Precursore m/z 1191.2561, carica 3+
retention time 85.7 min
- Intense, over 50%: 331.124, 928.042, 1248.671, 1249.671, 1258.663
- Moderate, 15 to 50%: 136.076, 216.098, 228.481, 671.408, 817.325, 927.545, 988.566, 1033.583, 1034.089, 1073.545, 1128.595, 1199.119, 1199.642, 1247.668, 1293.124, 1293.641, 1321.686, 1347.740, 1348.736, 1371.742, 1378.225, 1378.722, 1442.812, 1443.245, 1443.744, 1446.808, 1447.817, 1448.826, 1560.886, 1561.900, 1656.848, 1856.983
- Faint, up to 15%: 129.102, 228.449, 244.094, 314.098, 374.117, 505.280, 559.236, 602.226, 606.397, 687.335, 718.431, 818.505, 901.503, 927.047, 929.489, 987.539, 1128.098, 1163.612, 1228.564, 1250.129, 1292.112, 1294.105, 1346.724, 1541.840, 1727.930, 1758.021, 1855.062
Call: SQDLDEELGSTAAGEIVEADVAIGKGDETPLTNVK - 99%
Elemental formula: C150H247N39O61
Error: +1.1 ppm
Bonds covered: 19 of 34
Protein: Bromodomain-containing protein 8 (BRD8, Q9H0E9)
Location: 541-575
Protein's organism: Homo sapiens
Observed mass: 3570.746 Da
Ion assignments: y1-18 (129.102) | b2 (216.098) | b3-17 (314.098) | b3 (331.124) | int. DEE (374.117) | b5 (559.236) | y6 (671.408) | b7 (817.325) | y8 (901.503) | y10 (1073.545) | y22(2+) (1128.098) | y22(2+) M+1 (1128.595) | y23(2+) (1163.612) | y24(2+) (1199.119) | y25(2+) (1249.671) | b25(2+) (1250.129) | y12 (1258.663) | y27(2+) (1321.686) | y13 (1371.742) | y28(2+) (1378.225) | y28(2+) M+1 (1378.722) | y14 (1442.812) | y15 (1541.840) | y16 (1656.848) | y17 (1727.930) | y18 (1856.983)

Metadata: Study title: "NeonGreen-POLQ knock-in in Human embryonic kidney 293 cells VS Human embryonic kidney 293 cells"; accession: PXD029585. Organism(s): Homo sapiens. The protein sample was treated with trypsin for digestion. Which instrument and fragmentation? Orbitrap Exploris 480 and HCD.